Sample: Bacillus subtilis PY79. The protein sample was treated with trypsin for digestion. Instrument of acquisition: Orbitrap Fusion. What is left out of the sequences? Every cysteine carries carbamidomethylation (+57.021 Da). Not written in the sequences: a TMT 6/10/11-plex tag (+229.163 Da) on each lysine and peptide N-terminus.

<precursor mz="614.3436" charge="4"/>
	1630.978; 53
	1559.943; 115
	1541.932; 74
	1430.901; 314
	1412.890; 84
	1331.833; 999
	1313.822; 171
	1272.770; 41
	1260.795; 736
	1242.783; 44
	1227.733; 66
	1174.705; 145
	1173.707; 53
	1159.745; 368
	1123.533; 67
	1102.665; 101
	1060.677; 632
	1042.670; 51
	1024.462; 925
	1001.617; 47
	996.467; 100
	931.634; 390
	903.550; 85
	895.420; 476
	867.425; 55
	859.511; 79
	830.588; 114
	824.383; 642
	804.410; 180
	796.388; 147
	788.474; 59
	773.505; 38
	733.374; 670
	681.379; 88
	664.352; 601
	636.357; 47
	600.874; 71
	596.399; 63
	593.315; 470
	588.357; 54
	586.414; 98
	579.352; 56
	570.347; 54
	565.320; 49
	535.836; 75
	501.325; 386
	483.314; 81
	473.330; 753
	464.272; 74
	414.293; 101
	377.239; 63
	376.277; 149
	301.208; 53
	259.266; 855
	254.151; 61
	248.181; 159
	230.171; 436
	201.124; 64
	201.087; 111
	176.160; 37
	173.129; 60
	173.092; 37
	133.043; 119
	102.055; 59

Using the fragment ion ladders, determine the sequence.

With a charge of 4+, the precursor at m/z 614.3436 amounts to 2453.345 Da as a neutral molecule.

Starting from water plus a proton (19.018), the y series reads from the C-terminus:
y1 376.277: +357.259 = K(+229.16)
y2 473.330: +97.053 = P
y3 830.588: +357.258 = K(+229.16)
y4 931.634: +101.046 = T
y5 1060.677: +129.043 = E
y6 1159.745: +99.068 = V
y7 1260.795: +101.050 = T
y8 1331.833: +71.038 = A
y9 1430.901: +99.068 = V
y10 1559.943: +129.042 = E
y11 1630.978: +71.035 = A
From the last y ion to the whole peptide (MH+): 823.37 = an unread stretch

Reading the b ions from the N-terminus, with a proton (1.007) as the start:
b1 377.239: +376.232 = F with the terminal +229.16
b2 464.272: +87.033 = S
b3 593.315: +129.043 = E
b4 664.352: +71.037 = A
b5 824.383: +160.031 = C(+57.02)
b6 895.420: +71.037 = A
b7 1024.462: +129.042 = E
b8 1123.533: +99.071 = V

This spectrum was matched to FSEACAEVATVETKPK, which has a computed mass of 2453.344 Da.

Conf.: confident
Matched peaks:
| m/z | ion |
|---|---|
| 376.277 | y1 |
| 473.330 | y2 |
| 830.588 | y3 |
| 931.634 | y4 |
| 1060.677 | y5 |
| 1159.745 | y6 |
| 1260.795 | y7 |
| 1331.833 | y8 |
| 1430.901 | y9 |
| 1559.943 | y10 |
| 1630.978 | y11 |
| 377.239 | b1 |
| 464.272 | b2 |
| 593.315 | b3 |
| 664.352 | b4 |
| 824.383 | b5 |
| 895.420 | b6 |
| 1024.462 | b7 |
| 1123.533 | b8 |
| 1042.670 | y5-H2O |
| 1242.783 | y7-H2O |
| 1313.822 | y8-H2O |
| 1412.890 | y9-H2O |
| 1541.932 | y10-H2O |
| 565.320 | a3 |
| 636.357 | a4 |
| 796.388 | a5 |
| 867.425 | a6 |
| 996.467 | a7 |
| 173.092 | int AT |
| 173.129 | int TV-CO |
| 201.087 | int EA |
| 201.124 | int TV |
| 570.347 | int ETK-H2O |
| 588.357 | int ETK |
| 102.055 | immonium E |
| 133.043 | immonium C(cam) |
| 230.171 | whole tag |